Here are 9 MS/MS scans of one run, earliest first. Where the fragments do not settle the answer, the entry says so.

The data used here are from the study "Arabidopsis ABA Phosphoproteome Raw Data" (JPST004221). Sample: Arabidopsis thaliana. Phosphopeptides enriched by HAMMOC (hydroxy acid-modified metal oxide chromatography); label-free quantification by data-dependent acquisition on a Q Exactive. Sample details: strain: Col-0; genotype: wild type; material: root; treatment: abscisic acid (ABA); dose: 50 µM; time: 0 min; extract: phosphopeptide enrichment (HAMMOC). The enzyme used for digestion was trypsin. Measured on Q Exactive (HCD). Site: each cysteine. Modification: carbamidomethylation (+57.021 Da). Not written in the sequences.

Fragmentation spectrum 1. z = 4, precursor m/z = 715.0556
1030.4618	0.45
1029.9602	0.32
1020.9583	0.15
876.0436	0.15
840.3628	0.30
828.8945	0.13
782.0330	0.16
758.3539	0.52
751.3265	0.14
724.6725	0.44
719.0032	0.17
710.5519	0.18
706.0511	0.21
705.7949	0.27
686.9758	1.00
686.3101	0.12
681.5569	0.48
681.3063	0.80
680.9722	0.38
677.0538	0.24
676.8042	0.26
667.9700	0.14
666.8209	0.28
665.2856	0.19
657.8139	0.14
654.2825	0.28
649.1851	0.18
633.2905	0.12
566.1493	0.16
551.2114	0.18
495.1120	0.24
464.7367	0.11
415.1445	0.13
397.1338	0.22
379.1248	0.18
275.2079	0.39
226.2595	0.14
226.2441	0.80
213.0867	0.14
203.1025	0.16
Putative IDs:
* ETS[+79.9663]DATLGSEENQQDKDHQCLDKK at M+1 | 55%
* ET[+79.9663]SDATLGSEENQQDKDHQCLDKK at M+1 | 30%
The fragments leave the site open.
Assignments, taking the likeliest candidate: 686.9758 [y17+++]; 758.3539 [y19+++]; 1030.4618 [y17++ isotope]; 724.6725 [y18+++]; 275.2079 [y2]; 1029.9602 [y17++]; 495.1120 [b4-H2O]; 710.5519 [precursor-NH3++++]; 203.1025 [a2]; 782.0330 [y20+++]; 566.1493 [b5-H2O]; 1020.9583 [y17-H2O++]; 876.0436 [y22+++]; 213.0867 [b2-H2O]; 667.9700 [y16+++]; 415.1445 [b4-H3PO4]; 828.8945 [y13++]; 464.7367 [y7++]

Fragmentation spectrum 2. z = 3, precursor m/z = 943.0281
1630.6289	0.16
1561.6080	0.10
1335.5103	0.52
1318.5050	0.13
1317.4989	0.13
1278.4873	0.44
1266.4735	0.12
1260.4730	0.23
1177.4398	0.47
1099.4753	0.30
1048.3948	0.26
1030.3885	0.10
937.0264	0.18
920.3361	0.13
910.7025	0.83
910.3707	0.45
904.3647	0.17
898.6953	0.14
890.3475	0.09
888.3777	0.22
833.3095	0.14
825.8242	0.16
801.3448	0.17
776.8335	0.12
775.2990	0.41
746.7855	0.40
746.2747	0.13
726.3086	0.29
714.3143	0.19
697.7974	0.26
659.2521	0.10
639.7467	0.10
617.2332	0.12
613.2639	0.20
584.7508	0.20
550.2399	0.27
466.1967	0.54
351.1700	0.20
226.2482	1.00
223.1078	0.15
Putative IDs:
* SYNDHESSQETGPES[+79.9663]PNSSTFN[+0.9840]GM[+15.9949]K | 90%
Calculated mass: 2826.0600 Da
Residues the ladder does not order: S1-H5, P13-E14, P16-N17, G23-K25
Assignments: 910.7025 [precursor-H3PO4+++ isotope]; 466.1967 [y4]; 1335.5103 [b12]; 1177.4398 [b10]; 910.3707 [precursor-H3PO4+++]; 1278.4873 [b11]; 775.2990 [y14++]; 746.7855 [y13++]; 1099.4753 [y10]; 726.3086 [y14-H3PO4++]; 550.2399 [y10++]; 697.7974 [y13-H3PO4++]; 1048.3948 [b9]; 1260.4730 [b11-H2O]; 888.3777 [y8]; 351.1700 [y3]; 584.7508 [y11-H3PO4++]; 613.2639 [y5]; 714.3143 [y6]; 937.0264 [precursor-H2O+++]; 801.3448 [y7]; 825.8242 [y15++]; 1630.6289 [b15-H3PO4]; 223.1078 [a2]; 833.3095 [b7]; 1318.5050 [b12-H2O isotope]; 1317.4989 [b12-H2O]; 746.2747 [b6]; 920.3361 [b8]; 1266.4735 [y11]; 776.8335 [y15-H3PO4++]; 617.2332 [b5]; 639.7467 [b11++]; 1561.6080 [b14]; 1030.3885 [b9-H2O]; 659.2521 [b12-H2O++]; 890.3475 [y16++]

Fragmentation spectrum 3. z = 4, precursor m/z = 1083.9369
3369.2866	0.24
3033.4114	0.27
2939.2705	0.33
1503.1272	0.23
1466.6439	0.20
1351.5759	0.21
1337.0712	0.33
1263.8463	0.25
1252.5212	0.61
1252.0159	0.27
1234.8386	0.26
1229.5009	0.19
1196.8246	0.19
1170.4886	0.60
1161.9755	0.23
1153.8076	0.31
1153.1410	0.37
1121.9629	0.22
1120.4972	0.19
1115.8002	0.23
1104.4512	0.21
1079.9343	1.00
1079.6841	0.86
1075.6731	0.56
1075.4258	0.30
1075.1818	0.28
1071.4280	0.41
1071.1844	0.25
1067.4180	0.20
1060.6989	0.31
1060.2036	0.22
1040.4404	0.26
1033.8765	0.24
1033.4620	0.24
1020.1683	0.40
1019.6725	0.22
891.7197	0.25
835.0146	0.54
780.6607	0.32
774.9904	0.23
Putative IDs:
* EEGN[+0.9840]NSNNQNNDNNTGIYPHMNEEHNSGSSGGSNNNLDSR | 5%
* EEGNN[+0.9840]SNNQNNDNNTGIYPHMNEEHNSGSSGGSNNNLDSR | 5%
* EEGNNSN[+0.9840]NQNNDNNTGIYPHMNEEHNSGSSGGSNNNLDSR | 5%
* EEGNNSNNQNNDN[+0.9840]NTGIYPHMNEEHNSGSSGGSNNNLDSR | 5%
Assignments, taking the likeliest candidate: 1079.9343 [precursor-NH3++++ isotope]; 1079.6841 [precursor-NH3++++]; 1252.5212 [y23++ isotope]; 1170.4886 [y22++]; 835.0146 [y23+++]; 1337.0712 [y25++]; 780.6607 [y22+++]; 1252.0159 [y23++]; 891.7197 [y25+++]; 1033.4620 [y10]; 1115.8002 [y31+++]; 1161.9755 [y22-NH3++]; 1121.9629 [y21++]; 1351.5759 [y14]; 1120.4972 [y11]

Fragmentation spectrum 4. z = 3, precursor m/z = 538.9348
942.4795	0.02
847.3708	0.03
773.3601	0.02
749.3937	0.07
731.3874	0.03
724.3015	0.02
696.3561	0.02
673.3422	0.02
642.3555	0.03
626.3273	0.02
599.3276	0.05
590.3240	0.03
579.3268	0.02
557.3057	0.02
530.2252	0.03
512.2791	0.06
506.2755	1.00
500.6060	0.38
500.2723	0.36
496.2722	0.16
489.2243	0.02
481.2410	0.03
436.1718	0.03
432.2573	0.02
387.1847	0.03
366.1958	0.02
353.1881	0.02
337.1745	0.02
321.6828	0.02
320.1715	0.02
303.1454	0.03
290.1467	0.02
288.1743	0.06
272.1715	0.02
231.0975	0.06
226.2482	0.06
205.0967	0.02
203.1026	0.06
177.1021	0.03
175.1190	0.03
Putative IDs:
* YRPQQLSS[+79.9663]FRPR | 55%
* YRPQQLS[+79.9663]SFRPR | 35%
The fragments leave the site open.
Assignments, taking the likeliest candidate: 506.2755 [precursor-H3PO4+++]; 288.1743 [y4++]; 599.3276 [y10-H3PO4++]; 303.1454 [b2-NH3]; 175.1190 [y1]; 673.3422 [b5]; 942.4795 [b8-H3PO4]; 272.1715 [y2]; 320.1715 [b2]; 337.1745 [b5++]

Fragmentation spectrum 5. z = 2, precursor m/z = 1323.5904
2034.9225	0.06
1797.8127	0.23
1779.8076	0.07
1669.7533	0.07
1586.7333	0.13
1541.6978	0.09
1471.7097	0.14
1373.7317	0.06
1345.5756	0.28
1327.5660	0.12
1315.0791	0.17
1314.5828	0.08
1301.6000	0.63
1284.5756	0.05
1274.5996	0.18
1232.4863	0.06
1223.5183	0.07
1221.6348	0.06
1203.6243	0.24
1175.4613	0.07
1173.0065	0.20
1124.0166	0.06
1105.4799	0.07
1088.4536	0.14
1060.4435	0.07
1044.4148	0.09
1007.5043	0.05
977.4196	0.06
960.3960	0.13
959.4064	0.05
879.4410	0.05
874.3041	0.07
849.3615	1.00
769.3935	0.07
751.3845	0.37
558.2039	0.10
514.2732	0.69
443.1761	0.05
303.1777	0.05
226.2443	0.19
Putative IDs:
* VTTPSEEDSNN[+0.9840]GLPVQQPGT[+79.9663]PNQR | 90%
Calculated mass: 2645.1606 Da
Residues the ladder does not order: V1-T3, P4-N10, P14-V15, P18-T20, P21-N22, Q23-R24
Assignments: 849.3615 [y7]; 514.2732 [y4]; 1301.6000 [y11]; 751.3845 [y7-H3PO4]; 1345.5756 [b13]; 1203.6243 [y11-H3PO4]; 1797.8127 [b17]; 1173.0065 [y21++]; 1274.5996 [precursor-H3PO4++]; 1315.0791 [precursor-NH3++]; 1088.4536 [y9-NH3]; 1471.7097 [y13]; 960.3960 [y8-NH3]; 1586.7333 [y14]; 1327.5660 [b13-H2O]; 558.2039 [int. PSEED]; 1541.6978 [b15]; 1314.5828 [precursor-H2O++]; 1105.4799 [y9]; 1779.8076 [b17-H2O]; 1669.7533 [b16]; 1175.4613 [b11]; 1060.4435 [b10]; 1232.4863 [b12]; 1124.0166 [y21-H3PO4++]; 2034.9225 [b20-H3PO4]; 977.4196 [y8]; 1373.7317 [y13-H3PO4]; 1007.5043 [y9-H3PO4]; 1284.5756 [y11-NH3]; 879.4410 [y8-H3PO4]; 303.1777 [y2]; 443.1761 [int. PSEE]; 959.4064 [y8-H2O]

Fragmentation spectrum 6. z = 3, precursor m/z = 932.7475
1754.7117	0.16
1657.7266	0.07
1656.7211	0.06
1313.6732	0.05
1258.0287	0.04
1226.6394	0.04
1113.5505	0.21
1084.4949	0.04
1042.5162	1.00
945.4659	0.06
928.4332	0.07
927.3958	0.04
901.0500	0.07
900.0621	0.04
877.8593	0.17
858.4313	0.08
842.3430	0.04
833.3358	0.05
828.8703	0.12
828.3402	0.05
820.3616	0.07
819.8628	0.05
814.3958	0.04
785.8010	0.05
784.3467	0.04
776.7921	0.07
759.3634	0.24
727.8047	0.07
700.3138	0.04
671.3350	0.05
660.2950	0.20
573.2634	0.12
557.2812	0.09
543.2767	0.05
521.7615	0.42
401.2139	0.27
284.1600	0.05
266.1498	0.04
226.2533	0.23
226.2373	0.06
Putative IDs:
* KEGEVQQES[+79.9663]SN[+0.9840]GESLAPSVVSGDPER | 90%
Calculated mass: 2795.2135 Da
Residues the ladder does not order: K1-V5, Q7-E8, S9-E13, G22-D23, P24-R26
Assignments: 1042.5162 [y10]; 521.7615 [y10++]; 401.2139 [y3]; 759.3634 [y7]; 1113.5505 [y11]; 660.2950 [y6]; 877.8593 [b16++]; 1754.7117 [b16]; 828.8703 [b16-H3PO4++]; 573.2634 [y5]; 557.2812 [y11++]; 858.4313 [y8]; 1657.7266 [b16-H3PO4 isotope]; 776.7921 [b14-H2O++]; 928.4332 [b8]; 1656.7211 [b16-H3PO4]; 945.4659 [y9]; 543.2767 [b5]; 785.8010 [b14++]; 284.1600 [int. PSV]; 833.3358 [b15-H2O++]; 1313.6732 [y13]; 671.3350 [b6]; 1226.6394 [y12]; 266.1498 [int. PSV-H2O]; 842.3430 [b15++]; 1084.4949 [b10-H3PO4]

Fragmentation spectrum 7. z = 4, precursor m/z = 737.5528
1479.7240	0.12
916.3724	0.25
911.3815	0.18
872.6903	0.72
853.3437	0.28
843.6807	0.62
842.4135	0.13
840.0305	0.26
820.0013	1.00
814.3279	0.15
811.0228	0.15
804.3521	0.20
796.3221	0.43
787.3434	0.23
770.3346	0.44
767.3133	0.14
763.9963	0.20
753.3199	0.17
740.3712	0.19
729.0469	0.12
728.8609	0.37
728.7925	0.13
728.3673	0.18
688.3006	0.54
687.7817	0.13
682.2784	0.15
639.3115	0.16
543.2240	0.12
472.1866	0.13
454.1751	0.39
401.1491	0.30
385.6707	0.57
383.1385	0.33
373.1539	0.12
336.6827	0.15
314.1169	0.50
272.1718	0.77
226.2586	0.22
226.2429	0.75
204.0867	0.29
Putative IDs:
* EAMSAASDGNHVAPPELM[+15.9949]GQS[+79.9663]PPHS[+79.9663]PR at M+1 | 40%
* EAMSAASDGN[+0.9840]HVAPPELM[+15.9949]GQS[+79.9663]PPHS[+79.9663]PR | 15%
Either deamidation, or the instrument picked a heavier isotope.
Assignments, taking the likeliest candidate: 272.1718 [y2]; 385.6707 [y6++]; 314.1169 [b3-H2O]; 770.3346 [y6]; 401.1491 [b4-H2O]; 853.3437 [y14++]; 804.3521 [y14-H3PO4++]; 753.3199 [y6-NH3]; 336.6827 [y6-H3PO4++]; 472.1866 [b5-H2O]; 543.2240 [b6-H2O]

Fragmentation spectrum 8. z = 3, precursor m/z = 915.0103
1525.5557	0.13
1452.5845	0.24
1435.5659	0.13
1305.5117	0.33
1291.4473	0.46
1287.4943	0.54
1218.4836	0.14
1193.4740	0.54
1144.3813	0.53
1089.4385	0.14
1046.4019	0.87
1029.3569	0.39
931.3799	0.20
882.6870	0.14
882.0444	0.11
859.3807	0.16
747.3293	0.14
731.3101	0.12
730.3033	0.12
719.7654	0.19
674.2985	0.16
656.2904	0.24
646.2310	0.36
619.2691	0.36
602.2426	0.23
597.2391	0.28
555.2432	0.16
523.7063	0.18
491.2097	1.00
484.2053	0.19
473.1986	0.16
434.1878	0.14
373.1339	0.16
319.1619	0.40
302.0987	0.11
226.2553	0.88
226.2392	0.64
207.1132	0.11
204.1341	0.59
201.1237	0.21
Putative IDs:
* SLN[+0.9840]GEATGQDDESFFDS[+79.9663]DQQGDDGK | 90%
Calculated mass: 2742.0090 Da
Residues the ladder does not order: S1-L2, N3-T7, S17-D18, G24-K25
Assignments: 491.2097 [y5]; 1046.4019 [y10-H3PO4]; 204.1341 [y2]; 1193.4740 [y11-H3PO4]; 1287.4943 [b13-H2O]; 1144.3813 [y10]; 1291.4473 [y11]; 319.1619 [y3]; 1029.3569 [y9]; 646.2310 [y11++]; 619.2691 [y6]; 1305.5117 [b13]; 597.2391 [y11-H3PO4++]; 656.2904 [b7-H2O]; 1452.5845 [b14]; 602.2426 [y6-NH3]; 201.1237 [b2]; 931.3799 [y9-H3PO4]; 719.7654 [y12++]; 484.2053 [b5-H2O]; 523.7063 [y10-H3PO4++]; 555.2432 [b6-H2O]; 674.2985 [b7]; 473.1986 [y5-H2O]; 859.3807 [b9]; 373.1339 [int. N[+0.9840]GEA]; 1089.4385 [b11]; 1218.4836 [b12]; 434.1878 [y4]; 747.3293 [y7]; 1435.5659 [b14-NH3]; 1525.5557 [y13]; 731.3101 [b8]; 730.3033 [y7-NH3]; 302.0987 [int. N[+0.9840]GE]

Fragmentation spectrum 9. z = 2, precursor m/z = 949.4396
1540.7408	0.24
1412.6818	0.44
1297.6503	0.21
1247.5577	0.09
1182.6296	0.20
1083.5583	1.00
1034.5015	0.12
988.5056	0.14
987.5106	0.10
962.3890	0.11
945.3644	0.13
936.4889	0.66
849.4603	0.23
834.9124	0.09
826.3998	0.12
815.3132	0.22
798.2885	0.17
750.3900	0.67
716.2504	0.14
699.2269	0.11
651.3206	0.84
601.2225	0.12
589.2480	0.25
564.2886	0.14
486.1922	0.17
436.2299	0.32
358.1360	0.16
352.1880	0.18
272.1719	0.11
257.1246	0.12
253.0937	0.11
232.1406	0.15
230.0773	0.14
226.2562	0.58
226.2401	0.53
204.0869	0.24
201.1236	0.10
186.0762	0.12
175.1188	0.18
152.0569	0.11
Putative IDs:
* N[+0.9840]NQQDDVFSVVSQGFGR | 50%
* NN[+0.9840]QQDDVFSVVSQGFGR | 50%
The fragments leave the site open.
Assignments, taking the likeliest candidate: 1083.5583 [y10]; 651.3206 [y6]; 750.3900 [y7]; 936.4889 [y9]; 1412.6818 [y13]; 436.2299 [y4]; 1540.7408 [y14]; 849.4603 [y8]; 815.3132 [b7]; 1297.6503 [y12]; 1182.6296 [y11]; 175.1188 [y1]; 798.2885 [b7-NH3]; 486.1922 [b4]; 358.1360 [b3]; 232.1406 [y2]; 564.2886 [y5]; 716.2504 [b6]; 230.0773 [b2]; 945.3644 [b8-NH3]; 826.3998 [y15-NH3++]; 601.2225 [b5]; 257.1246 [int. QQ]; 699.2269 [b6-NH3]; 962.3890 [b8]; 1247.5577 [b11]; 834.9124 [y15++]